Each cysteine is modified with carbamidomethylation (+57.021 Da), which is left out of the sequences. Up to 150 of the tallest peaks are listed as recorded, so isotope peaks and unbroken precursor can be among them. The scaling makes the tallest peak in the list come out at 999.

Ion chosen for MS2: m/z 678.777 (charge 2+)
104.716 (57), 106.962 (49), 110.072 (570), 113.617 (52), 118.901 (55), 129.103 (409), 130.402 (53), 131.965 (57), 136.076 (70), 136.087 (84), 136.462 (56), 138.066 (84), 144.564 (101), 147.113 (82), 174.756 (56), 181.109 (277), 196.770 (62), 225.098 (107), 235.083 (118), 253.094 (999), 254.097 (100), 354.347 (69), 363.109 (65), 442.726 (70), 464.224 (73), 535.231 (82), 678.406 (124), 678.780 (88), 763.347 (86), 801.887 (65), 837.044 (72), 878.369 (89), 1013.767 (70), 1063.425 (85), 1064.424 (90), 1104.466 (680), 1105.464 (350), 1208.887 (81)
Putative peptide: HDPEDVEEACR - 0.90
Modifications: only the fixed ones
Monoisotopic mass: 1355.5412 Da
Matched intensity: 57%
Backbone bonds with an ion: 4 of 10
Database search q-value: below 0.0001
Protein's organism: Dicentrarchus labrax
Neutral mass: 1355.539 Da
Ion assignments: imm H 110.072; a2 225.098; b2-H2O 235.083; b2 253.094; b2 13C 254.097; y4 535.231; p 2+ 678.780; y6 763.347; y7 878.369; y9 1104.466; y9 13C 1105.464

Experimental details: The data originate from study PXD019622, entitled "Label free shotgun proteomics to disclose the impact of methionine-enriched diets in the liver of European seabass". The sample was taken from Dicentrarchus labrax. The sample: material: liver; time: 85 days of feeding. The digesting enzyme was trypsin. Instrument for these spectra: Q Exactive.